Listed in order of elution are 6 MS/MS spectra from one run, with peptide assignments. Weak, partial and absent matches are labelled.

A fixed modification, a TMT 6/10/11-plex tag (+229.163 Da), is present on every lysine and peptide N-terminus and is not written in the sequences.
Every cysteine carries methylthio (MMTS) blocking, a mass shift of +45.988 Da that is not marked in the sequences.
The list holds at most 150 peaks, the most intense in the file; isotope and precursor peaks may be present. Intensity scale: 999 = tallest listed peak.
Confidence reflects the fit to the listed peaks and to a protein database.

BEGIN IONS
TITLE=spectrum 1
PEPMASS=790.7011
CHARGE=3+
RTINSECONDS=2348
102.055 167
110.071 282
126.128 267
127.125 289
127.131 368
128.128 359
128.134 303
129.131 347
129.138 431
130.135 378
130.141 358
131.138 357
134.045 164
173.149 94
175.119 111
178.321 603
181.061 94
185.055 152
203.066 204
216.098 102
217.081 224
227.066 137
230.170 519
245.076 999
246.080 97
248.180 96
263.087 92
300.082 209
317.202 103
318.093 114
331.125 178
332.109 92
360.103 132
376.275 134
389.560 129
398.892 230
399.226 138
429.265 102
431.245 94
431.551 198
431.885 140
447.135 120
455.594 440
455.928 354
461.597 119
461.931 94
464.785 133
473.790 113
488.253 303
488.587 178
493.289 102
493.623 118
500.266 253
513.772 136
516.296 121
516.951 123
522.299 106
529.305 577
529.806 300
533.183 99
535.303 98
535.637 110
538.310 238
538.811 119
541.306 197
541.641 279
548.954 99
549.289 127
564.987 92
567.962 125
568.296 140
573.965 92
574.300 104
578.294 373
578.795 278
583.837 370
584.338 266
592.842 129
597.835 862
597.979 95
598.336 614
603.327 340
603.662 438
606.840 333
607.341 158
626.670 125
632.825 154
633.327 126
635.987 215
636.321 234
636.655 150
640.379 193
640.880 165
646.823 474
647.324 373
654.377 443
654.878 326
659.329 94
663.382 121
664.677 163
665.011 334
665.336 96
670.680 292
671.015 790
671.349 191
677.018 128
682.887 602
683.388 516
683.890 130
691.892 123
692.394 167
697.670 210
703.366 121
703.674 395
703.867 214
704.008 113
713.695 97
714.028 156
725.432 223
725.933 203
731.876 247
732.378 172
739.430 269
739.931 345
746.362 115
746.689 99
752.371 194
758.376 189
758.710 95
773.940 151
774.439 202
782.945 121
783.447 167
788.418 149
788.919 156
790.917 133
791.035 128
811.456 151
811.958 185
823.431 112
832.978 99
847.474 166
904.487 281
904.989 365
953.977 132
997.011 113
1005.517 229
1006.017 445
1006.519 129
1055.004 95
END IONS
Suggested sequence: SNS[+79.9663]KAEHLGLSGADSDED (prob. 85%); else S[+79.9663]NSKAEHLGLSGADSDED (prob. 15%)
Annotation (first sequence): 245.076 (y2-H2O), 597.835 (b7-H3PO4++), 598.336 (b7-H3PO4++ isotope), 682.887 (b9-H3PO4++), 529.305 (b6-H3PO4++), 230.170 (whole tag), 683.388 (b9-H3PO4++ isotope), 646.823 (b7++), 1006.017 (b16-H3PO4++ isotope), 654.377 (b8-H3PO4++), 129.138 (reporter), 130.135 (reporter), 578.294 (b6++), 647.324 (b7++ isotope), 127.131 (reporter), 904.989 (b14-H3PO4++ isotope), 128.128 (reporter), 130.141 (reporter), 131.138 (reporter), 129.131 (reporter), 739.931 (b10-H3PO4++ isotope), 654.878 (b8-H3PO4++ isotope), 128.134 (reporter), 529.806 (b6-H3PO4++ isotope), 127.125 (reporter), 110.071 (imm. H), 904.487 (b14-H3PO4++), 578.795 (b6++ isotope), 739.430 (b10-H3PO4++), 126.128 (reporter), 500.266 (b3-H3PO4), 731.876 (b9++), 1005.517 (b16-H3PO4++), 300.082 (internal-DSD-H2O), 811.958 (b12-H3PO4++ isotope), 331.125 (internal-SGAD), 732.378 (b9++ isotope), 102.055 (imm. E), 783.447 (b11-H3PO4++ isotope), 134.045 (y1), 788.919 (b10++ isotope), 811.456 (b12-H3PO4++), 788.418 (b10++), 513.772 (b5++), 464.785 (b5-H3PO4++), 360.103 (y3-H2O), 683.890 (b9-H3PO4++ 2nd isotope), 1006.519 (b16-H3PO4++ 2nd isotope), 782.945 (b11-H3PO4++), 703.366 (b8++), 447.135 (y4-H2O), 318.093 (internal-DSD), 317.202 (b1), 429.265 (b4-H3PO4++), 216.098 (internal-SGA), 246.080 (y2-H2O isotope), 431.245 (b2), 263.087 (y2), 332.109 (internal-SDE)

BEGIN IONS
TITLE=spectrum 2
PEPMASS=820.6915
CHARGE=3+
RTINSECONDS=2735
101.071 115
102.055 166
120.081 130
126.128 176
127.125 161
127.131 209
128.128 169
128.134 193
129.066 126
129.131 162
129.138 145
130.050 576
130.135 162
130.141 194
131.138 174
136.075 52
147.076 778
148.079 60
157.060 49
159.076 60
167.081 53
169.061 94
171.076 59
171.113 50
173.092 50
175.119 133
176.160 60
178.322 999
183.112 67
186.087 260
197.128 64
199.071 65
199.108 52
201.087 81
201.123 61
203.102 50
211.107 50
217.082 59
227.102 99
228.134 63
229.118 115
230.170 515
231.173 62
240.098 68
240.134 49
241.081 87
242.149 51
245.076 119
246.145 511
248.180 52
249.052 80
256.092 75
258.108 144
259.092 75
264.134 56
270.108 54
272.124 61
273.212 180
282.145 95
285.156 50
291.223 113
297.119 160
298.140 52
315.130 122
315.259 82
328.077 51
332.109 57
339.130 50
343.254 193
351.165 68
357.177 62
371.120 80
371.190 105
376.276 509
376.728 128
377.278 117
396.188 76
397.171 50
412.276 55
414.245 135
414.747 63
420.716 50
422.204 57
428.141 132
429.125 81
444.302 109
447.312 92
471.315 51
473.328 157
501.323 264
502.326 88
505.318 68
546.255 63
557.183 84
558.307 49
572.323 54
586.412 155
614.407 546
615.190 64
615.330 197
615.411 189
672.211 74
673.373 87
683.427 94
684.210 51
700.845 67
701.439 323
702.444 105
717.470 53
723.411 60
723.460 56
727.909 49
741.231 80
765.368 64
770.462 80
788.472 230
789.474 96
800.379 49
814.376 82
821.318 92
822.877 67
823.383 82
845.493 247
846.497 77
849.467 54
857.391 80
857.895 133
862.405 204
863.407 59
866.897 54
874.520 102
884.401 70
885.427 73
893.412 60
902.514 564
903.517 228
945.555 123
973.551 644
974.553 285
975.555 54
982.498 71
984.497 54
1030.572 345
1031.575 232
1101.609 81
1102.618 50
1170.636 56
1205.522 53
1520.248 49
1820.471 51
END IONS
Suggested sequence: ITGLSSGGAGAS[+79.9663]DDEDSAEGQVQ (prob. 90%); else ITGLSSGGAGASDDEDS[+79.9663]AEGQVQ (prob. 5%)
Annotation (first sequence): 147.076 (y1), 973.551 (b9), 902.514 (b8), 614.407 (b4), 230.170 (whole tag), 246.145 (y2), 1030.572 (b10), 701.439 (b5), 974.553 (b9 isotope), 501.323 (b3), 186.087 (internal-GGA), 845.493 (b7), 1031.575 (b10 isotope), 788.472 (b6), 903.517 (b8 isotope), 127.131 (reporter), 130.141 (reporter), 343.254 (b1), 128.134 (reporter), 615.411 (b4 isotope), 126.128 (reporter), 131.138 (reporter), 128.128 (reporter), 102.055 (imm. E), 129.131 (reporter), 130.135 (reporter), 127.125 (reporter), 297.119 (internal-EGQ-H2O), 473.328 (a3), 586.412 (a4), 129.138 (reporter), 258.108 (internal-AEG), 129.066 (y1-H2O), 945.555 (a9), 315.130 (internal-EGQ), 101.071 (imm. Q), 229.118 (y2-NH3), 444.302 (b2), 702.444 (b5 isotope), 874.520 (a8), 789.474 (b6 isotope), 683.427 (b5-H2O), 502.326 (b3 isotope), 315.259 (a1), 1101.609 (b11), 770.462 (b6-H2O), 846.497 (b7 isotope), 240.098 (internal-AEG-H2O), 228.134 (y2-H2O), 231.173 (whole tag isotope), 357.177 (y3-NH3), 148.079 (y1 isotope), 332.109 (internal-EDS), 1170.636 (b12-H3PO4), 975.555 (b9 2nd isotope), 285.156 (internal-GQV), 1102.618 (b11 isotope)

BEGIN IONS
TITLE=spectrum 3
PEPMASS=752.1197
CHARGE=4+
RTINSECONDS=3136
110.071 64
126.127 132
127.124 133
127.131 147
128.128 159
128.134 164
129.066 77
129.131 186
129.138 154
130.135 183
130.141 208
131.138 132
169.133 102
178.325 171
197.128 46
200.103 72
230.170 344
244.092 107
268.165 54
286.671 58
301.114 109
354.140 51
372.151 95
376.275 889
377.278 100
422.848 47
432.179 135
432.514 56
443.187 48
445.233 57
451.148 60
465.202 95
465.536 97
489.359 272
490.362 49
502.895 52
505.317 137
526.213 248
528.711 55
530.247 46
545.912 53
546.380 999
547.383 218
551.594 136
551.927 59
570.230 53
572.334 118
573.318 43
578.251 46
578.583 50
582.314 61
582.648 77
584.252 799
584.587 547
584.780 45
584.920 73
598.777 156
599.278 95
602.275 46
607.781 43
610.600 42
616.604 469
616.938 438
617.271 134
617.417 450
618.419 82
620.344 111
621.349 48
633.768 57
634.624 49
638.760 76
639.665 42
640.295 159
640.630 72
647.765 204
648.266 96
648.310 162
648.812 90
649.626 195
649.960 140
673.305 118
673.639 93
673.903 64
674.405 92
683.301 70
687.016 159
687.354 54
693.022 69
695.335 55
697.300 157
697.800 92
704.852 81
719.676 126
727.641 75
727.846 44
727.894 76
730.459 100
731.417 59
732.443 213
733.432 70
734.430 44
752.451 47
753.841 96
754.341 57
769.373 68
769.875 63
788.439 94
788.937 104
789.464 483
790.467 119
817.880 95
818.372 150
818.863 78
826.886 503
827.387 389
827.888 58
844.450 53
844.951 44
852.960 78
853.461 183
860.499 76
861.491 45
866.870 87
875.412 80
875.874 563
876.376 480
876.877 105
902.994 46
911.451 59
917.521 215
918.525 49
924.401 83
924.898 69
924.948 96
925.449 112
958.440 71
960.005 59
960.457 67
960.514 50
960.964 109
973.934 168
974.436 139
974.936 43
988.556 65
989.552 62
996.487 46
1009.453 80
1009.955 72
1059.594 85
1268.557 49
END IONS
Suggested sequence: LAQES[+79.9663]TM[+15.9949]DVENDKQQLDEK selected as M+1 (prob. 40%); else LAQ[+0.9840]ES[+79.9663]TM[+15.9949]DVENDKQQLDEK (prob. 25%); else LAQEST[+79.9663]M[+15.9949]DVENDKQQLDEK selected as M+1 (prob. 10%); else LAQES[+79.9663]TM[+15.9949]DVEN[+0.9840]DKQQLDEK (prob. 10%)
Annotation (first sequence): 376.275 (y1), 230.170 (whole tag), 130.141 (reporter), 129.131 (reporter), 853.461 (y10++ isotope), 130.135 (reporter), 128.134 (reporter), 128.128 (reporter), 129.138 (reporter), 127.131 (reporter), 505.317 (y2), 127.124 (reporter), 126.127 (reporter), 131.138 (reporter), 620.344 (y3), 788.937 (y9++ isotope), 377.278 (y1 isotope), 788.439 (y9++), 674.405 (y7++ isotope), 852.960 (y10++), 733.432 (y4), 673.903 (y7++), 960.005 (y12++), 731.417 (y8++), 960.514 (y12++ isotope), 621.349 (y3 isotope), 861.491 (y5), 734.430 (y4 isotope)

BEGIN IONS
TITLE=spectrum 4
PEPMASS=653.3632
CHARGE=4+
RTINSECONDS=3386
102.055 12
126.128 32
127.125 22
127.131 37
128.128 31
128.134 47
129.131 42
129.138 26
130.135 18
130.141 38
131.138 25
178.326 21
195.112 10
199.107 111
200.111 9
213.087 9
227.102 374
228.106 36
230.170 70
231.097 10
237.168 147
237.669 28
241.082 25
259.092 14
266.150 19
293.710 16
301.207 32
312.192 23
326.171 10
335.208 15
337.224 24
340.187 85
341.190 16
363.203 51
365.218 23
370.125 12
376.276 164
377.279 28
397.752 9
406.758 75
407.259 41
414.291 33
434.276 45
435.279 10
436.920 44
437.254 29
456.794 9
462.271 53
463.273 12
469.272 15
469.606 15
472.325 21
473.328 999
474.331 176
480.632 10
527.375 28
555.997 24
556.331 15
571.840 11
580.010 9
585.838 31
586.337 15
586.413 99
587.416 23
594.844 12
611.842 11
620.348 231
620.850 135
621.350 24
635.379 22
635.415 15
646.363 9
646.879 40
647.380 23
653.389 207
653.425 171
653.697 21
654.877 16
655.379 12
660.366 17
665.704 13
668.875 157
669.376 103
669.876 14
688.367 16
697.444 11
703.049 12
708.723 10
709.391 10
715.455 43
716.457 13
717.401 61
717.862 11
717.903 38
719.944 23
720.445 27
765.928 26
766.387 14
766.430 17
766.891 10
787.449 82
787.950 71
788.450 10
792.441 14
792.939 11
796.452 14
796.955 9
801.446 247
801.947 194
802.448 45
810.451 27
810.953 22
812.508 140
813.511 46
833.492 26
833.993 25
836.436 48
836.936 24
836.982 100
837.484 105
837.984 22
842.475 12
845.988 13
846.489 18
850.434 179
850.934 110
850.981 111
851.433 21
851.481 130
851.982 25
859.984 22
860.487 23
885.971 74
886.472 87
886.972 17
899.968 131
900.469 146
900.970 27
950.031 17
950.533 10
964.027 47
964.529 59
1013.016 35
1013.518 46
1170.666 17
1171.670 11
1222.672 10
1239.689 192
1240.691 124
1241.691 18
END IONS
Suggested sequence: AIITQREES[+79.9663]PPPAVPEIPK (prob. 99%)
Annotation: 473.328 (y2), 227.102 (internal-PE), 801.446 (b13-H3PO4++), 620.348 (b9-H3PO4++), 801.947 (b13-H3PO4++ isotope), 1239.689 (b9-H3PO4), 850.434 (b13++), 474.331 (y2 isotope), 376.276 (y1), 668.875 (b10-H3PO4++), 237.168 (y2++), 900.469 (b14++ isotope), 812.508 (y5), 620.850 (b9-H3PO4++ isotope), 899.968 (b14++), 851.481 (b14-H3PO4++ isotope), 1240.691 (b9-H3PO4 isotope), 850.981 (b14-H3PO4++), 199.107 (internal-PE-CO), 850.934 (b13++ isotope), 669.376 (b10-H3PO4++ isotope), 586.413 (y3), 340.187 (internal-PEI), 406.758 (y5++), 230.170 (whole tag), 717.401 (b11-H3PO4++), 964.529 (b16-H3PO4++ isotope), 462.271 (internal-PPPAV), 363.203 (internal-PPPA), 128.134 (reporter), 964.027 (b16-H3PO4++), 1013.518 (b16++ isotope), 813.511 (y5 isotope), 802.448 (b13-H3PO4++ 2nd isotope), 715.455 (y4), 129.131 (reporter), 407.259 (y5++ isotope), 130.141 (reporter), 717.903 (b11-H3PO4++ isotope), 127.131 (reporter), 228.106 (internal-PE isotope), 1013.016 (b16++), 414.291 (b2), 126.128 (reporter), 301.207 (b1), 128.128 (reporter), 585.838 (b8++), 237.669 (y2++ isotope), 377.279 (y1 isotope), 527.375 (b3), 900.970 (b14++ 2nd isotope), 765.928 (b12-H3PO4++), 129.138 (reporter), 851.982 (b14-H3PO4++ 2nd isotope), 131.138 (reporter), 241.082 (internal-EE-H2O), 621.350 (b9-H3PO4++ 2nd isotope), 587.416 (y3 isotope), 365.218 (internal-PPAV), 127.125 (reporter), 851.433 (b13++ 2nd isotope), 266.150 (internal-PPA), 1241.691 (b9-H3PO4 2nd isotope), 130.135 (reporter), 766.430 (b12-H3PO4++ isotope), 1170.666 (b8), 341.190 (internal-PEI isotope), 293.710 (y3++), 586.337 (b8++ isotope), 669.876 (b10-H3PO4++ 2nd isotope), 766.387 (b11++), 259.092 (internal-EE), 716.457 (y4 isotope), 463.273 (internal-PPPAV isotope), 102.055 (imm. E), 697.444 (y4-H2O), 717.862 (b10++), 1171.670 (b8 isotope), 326.171 (internal-VPE), 231.097 (internal-EE-CO), 195.112 (internal-PP), 766.891 (b11++ isotope), 397.752 (y5-H2O++), 200.111 (internal-PE-CO isotope), 456.794 (b6++)

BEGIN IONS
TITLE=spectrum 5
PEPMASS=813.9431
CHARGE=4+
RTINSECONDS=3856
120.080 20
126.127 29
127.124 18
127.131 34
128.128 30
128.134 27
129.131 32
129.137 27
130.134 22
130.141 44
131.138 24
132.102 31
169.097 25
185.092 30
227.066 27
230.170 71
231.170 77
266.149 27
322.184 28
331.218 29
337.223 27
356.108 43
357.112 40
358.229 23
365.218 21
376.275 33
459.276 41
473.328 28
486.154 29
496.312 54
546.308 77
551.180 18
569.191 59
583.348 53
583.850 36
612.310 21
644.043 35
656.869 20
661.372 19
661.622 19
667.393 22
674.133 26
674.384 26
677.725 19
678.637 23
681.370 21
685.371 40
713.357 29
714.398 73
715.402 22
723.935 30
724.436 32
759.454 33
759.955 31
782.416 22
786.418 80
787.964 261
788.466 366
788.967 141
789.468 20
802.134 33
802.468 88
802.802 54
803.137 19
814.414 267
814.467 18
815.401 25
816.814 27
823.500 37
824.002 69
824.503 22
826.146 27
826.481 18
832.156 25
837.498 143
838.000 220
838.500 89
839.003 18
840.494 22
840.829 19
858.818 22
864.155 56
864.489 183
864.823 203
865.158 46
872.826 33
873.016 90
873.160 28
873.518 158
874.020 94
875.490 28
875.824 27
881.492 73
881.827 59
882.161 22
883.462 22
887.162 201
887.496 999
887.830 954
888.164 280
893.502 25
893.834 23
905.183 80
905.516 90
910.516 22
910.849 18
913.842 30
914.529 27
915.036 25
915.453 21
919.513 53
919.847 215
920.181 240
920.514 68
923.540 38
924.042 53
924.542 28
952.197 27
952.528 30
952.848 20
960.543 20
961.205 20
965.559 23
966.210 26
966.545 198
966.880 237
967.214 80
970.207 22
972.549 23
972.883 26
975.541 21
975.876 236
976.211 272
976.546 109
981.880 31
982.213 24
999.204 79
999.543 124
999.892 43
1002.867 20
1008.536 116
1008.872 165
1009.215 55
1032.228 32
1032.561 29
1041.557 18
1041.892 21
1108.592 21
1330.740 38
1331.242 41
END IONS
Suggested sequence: TTGGPAPVVRPAIAGVATTTSLRADS[+79.9663]PPAVI (prob. 75%); else TTGGPAPVVRPAIAGVATTTS[+79.9663]LRADSPPAVI (prob. 10%); else TTGGPAPVVRPAIAGVATTT[+79.9663]SLRADSPPAVI (prob. 10%)
Annotation (first sequence): 788.466 (b15++ isotope), 787.964 (b15++), 838.000 (b16++ isotope), 873.518 (b17++ isotope), 837.498 (b16++), 788.967 (b15++ 2nd isotope), 874.020 (b17++ 2nd isotope), 873.016 (b17++), 838.500 (b16++ 2nd isotope), 802.468 (b23+++ isotope), 546.308 (b4), 231.170 (y2), 714.398 (b6), 230.170 (whole tag), 864.155 (b25+++), 802.802 (b23+++ 2nd isotope), 496.312 (y5), 924.042 (b18++ isotope), 583.348 (b10++), 130.141 (reporter), 923.540 (b18++), 583.850 (b10++ isotope), 127.131 (reporter), 802.134 (b23+++), 759.454 (b14++), 129.131 (reporter), 724.436 (b13++ isotope), 132.102 (y1), 759.955 (b14++ isotope), 723.935 (b13++), 128.128 (reporter), 331.218 (b1), 126.127 (reporter), 924.542 (b18++ 2nd isotope), 914.529 (b18-H2O++), 266.149 (internal-PAP), 128.134 (reporter), 129.137 (reporter), 915.036 (b18-H2O++ isotope), 131.138 (reporter), 965.559 (b19-NH3++), 130.134 (reporter), 910.516 (b8), 715.402 (b6 isotope), 667.393 (b12++), 365.218 (internal-PAPV), 789.468 (b15++ 3rd isotope), 803.137 (b23+++ 3rd isotope), 127.124 (reporter), 839.003 (b16++ 3rd isotope)

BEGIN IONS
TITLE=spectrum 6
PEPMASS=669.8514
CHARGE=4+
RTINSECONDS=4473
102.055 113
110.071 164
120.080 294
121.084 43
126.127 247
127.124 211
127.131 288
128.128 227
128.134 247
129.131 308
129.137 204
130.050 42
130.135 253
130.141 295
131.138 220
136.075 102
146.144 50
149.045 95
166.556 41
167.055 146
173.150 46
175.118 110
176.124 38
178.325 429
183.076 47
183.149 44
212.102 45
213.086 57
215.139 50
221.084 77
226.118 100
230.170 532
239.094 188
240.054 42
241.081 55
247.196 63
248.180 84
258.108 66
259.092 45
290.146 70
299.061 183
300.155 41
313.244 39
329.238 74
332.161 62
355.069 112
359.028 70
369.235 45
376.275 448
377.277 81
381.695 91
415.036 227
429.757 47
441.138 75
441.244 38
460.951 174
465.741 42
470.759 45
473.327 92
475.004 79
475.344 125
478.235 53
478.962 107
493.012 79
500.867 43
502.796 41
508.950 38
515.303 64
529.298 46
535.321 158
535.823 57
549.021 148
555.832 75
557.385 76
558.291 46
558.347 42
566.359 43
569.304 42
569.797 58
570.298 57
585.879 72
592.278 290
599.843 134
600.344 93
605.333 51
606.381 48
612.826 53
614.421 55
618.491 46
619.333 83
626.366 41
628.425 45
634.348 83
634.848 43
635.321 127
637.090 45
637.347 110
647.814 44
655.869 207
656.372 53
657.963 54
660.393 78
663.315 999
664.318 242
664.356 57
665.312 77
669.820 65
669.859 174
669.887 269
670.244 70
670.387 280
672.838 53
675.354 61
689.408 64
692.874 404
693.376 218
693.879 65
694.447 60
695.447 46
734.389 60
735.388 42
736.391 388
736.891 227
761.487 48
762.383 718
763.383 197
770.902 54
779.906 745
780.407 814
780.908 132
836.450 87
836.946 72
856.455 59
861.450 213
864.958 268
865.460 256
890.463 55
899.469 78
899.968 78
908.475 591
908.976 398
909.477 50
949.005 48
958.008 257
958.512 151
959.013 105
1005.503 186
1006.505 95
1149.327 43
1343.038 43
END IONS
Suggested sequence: VCNAVVSGLSSGQ[+0.9840]EYQFRVK (prob. 98%)
Annotation: 663.315 (b4), 780.407 (y11++ isotope), 779.906 (y11++), 762.383 (b5), 908.475 (y14++), 230.170 (whole tag), 376.275 (y1), 692.874 (y9++), 908.976 (y14++ isotope), 736.391 (y10++), 129.131 (reporter), 130.141 (reporter), 120.080 (imm. F), 592.278 (b3), 127.131 (reporter), 864.958 (y13++), 958.008 (y15++), 865.460 (y13++ isotope), 130.135 (reporter), 126.127 (reporter), 128.134 (reporter), 664.318 (b4 isotope), 736.891 (y10++ isotope), 128.128 (reporter), 131.138 (reporter), 693.376 (y9++ isotope), 861.450 (b6), 127.124 (reporter), 129.137 (reporter), 763.383 (b5 isotope), 1005.503 (b8), 535.321 (y6++), 958.512 (y15++ isotope), 599.843 (y7++), 780.908 (y11++ 2nd isotope), 635.321 (a4), 475.344 (y2), 102.055 (imm. E), 959.013 (y15++ 2nd isotope), 136.075 (imm. Y), 1006.505 (b8 isotope), 600.344 (y7++ isotope), 836.450 (y12++), 377.277 (y1 isotope), 899.469 (y14-H2O++), 899.968 (y14-H2O++ isotope), 329.238 (b1), 836.946 (y12++ isotope), 693.879 (y9++ 2nd isotope), 734.389 (a5), 664.356 (y8++), 535.823 (y6++ isotope), 614.421 (y3-NH3), 241.081 (internal-Q[+0.9840]E-H2O), 770.902 (y11-H2O++), 478.235 (b2), 909.477 (y14++ 2nd isotope), 949.005 (y15-H2O++), 761.487 (y4-NH3), 259.092 (internal-Q[+0.9840]E), 121.084 (imm. F isotope), 735.388 (a5 isotope)

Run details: The sample analysed here came from Mus musculus. Recorded for this sample: strain: C57BL/6J; material: quadriceps muscle; extract: TiO2 phosphopeptide enrichment (acetyl-lysine flow-through); sex: female; mixed groups: young, aged, aged + Corylin, pooled reference. The peptides come from proteins digested with trypsin. Acquired on Orbitrap Fusion Lumos.